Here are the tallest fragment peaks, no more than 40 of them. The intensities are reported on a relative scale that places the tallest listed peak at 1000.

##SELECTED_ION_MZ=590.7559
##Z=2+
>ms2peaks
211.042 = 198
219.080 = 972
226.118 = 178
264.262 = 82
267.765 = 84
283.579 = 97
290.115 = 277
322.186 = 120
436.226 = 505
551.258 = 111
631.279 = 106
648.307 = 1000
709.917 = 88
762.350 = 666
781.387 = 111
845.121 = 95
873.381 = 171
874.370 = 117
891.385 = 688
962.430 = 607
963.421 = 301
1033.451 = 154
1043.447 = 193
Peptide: M(ox)AAENPDNFR (high)
Formula: C48H73N15O18S; Calculated mass: 1179.4979 Da; Explained intensity: 82%; Bond coverage: 8 of 9; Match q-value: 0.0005; Protein match: Ferredoxin--NADP reductase (petH, P31973)
Peak assignments:
- 322.186: y2
- 436.226: y3
- 551.258: y4
- 648.307: y5
- 762.350: y6
- 891.385: y7
- 962.430: y8
- 1033.451: y9
- 219.080: b2
- 290.115: b3
- 631.279: y5-NH3
- 873.381: y7-H2O
- 874.370: y7-NH3
- 226.118: b3-CH4SO

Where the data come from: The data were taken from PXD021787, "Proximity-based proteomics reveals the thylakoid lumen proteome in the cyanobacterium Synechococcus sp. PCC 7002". Species in the dataset: Synechococcus sp. and Picosynechococcus sp. PCC 7002. The protease here was trypsin. Data acquired on Q Exactive HF-X. Note that fragments of known charge are reported as if singly charged.